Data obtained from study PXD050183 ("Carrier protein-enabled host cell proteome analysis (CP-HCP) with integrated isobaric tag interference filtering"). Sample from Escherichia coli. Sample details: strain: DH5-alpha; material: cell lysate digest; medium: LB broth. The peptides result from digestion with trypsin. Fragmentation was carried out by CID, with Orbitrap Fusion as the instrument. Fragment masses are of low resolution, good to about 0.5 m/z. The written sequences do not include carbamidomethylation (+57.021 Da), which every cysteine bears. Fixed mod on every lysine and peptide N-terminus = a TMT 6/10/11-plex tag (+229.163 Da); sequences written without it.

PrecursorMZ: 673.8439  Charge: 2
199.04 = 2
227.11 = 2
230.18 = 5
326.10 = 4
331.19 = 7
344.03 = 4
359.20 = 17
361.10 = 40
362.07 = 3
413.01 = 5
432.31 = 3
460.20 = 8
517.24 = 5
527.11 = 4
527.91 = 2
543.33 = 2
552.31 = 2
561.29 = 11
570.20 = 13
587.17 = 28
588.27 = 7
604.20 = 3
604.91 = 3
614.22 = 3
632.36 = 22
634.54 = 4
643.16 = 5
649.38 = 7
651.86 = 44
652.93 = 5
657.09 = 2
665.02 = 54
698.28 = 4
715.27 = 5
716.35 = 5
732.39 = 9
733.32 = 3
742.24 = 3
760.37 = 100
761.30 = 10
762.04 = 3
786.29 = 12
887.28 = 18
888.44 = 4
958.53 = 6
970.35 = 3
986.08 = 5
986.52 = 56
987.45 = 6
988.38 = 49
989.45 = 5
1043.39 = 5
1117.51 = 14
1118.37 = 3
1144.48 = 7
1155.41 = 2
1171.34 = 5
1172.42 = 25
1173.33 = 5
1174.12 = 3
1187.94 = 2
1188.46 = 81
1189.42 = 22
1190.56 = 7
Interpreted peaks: [(361.10, "y3 +GER"), (587.17, "y5 +PE"), (715.27, "y6 +Q"), (786.29, "y7 +A"), (887.28, "y8 +T"), (988.38, "y9 +T"), (359.20, "b1 +E"), (460.20, "b2 +T"), (561.29, "b3 +T"), (632.36, "b4 +A"), (760.37, "b5 +Q"), (986.52, "b7 +PE"), (1043.39, "b8 +G"), (1172.42, "b9 +E"), (344.03, "y3-NH3"), (570.20, "y5-NH3"), (698.28, "y6-NH3"), (970.35, "y9-H2O"), (543.33, "b3-H2O"), (614.22, "b4-H2O"), (742.24, "b5-H2O"), (1155.41, "b9-NH3"), (331.19, "a1"), (432.31, "a2"), (604.20, "a4"), (732.39, "a5"), (1144.48, "a9"), (665.02, "precursor-H2O++"), (362.07, "y3 iso1"), (588.27, "y5 iso1"), (761.30, "b5 iso1"), (888.44, "y8 iso1"), (987.45, "b7 iso1"), (989.45, "y9 iso1"), (1173.33, "b9 iso1")]
Putative peptide: ETTAQPEGER, probability 0.99
Molecular formula: C52[13C]4H92N15[15N]O22
Mass error: +4.1 ppm
Explained intensity: 68%
Cleavages seen: 8 of 9
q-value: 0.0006
From protein: Maltose/maltodextrin transport system permease protein MalF (malF, Q7A937)
Observed mass: 1345.673 Da
Stretches of unproven order: P6-E7